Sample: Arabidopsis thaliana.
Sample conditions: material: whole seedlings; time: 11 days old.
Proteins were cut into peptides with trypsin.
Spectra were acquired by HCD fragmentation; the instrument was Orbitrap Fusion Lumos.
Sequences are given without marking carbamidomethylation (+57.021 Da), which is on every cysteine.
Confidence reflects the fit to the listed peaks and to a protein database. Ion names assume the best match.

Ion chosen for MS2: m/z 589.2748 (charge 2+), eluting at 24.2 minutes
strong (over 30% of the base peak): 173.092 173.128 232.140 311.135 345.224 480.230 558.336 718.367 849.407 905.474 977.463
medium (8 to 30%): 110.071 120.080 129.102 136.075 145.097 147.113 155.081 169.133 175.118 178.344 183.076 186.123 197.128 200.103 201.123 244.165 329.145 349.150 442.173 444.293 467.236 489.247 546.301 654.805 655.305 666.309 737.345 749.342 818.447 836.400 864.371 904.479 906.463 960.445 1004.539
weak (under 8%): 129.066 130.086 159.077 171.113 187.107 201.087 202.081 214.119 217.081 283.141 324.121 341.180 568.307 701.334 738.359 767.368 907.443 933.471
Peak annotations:
175.118: y1
232.140: y2
345.224: y3
444.293: y4
558.336: y5
718.367: y6
849.407: y7
977.463: y8
201.087: b2
329.145: b3
701.334: y6-NH3
960.445: y8-NH3
183.076: b2-H2O
311.135: b3-H2O
442.173: b4-H2O
173.092: a2
171.113: int(LG)
186.123: int(NV-CO)
200.103: int(AQ)
214.119: int(NV)
What it could be:
1. EAQMCNVLGR: 0.99
Precursor error: -2.5 ppm; Share of listed intensity explained: 52%; From protein: Transmembrane 9 superfamily member 9 (TMN9, Q9C5N2); Taxon: Arabidopsis thaliana; Neutral mass: 1176.535 Da; Stretches of unproven order: E1-A2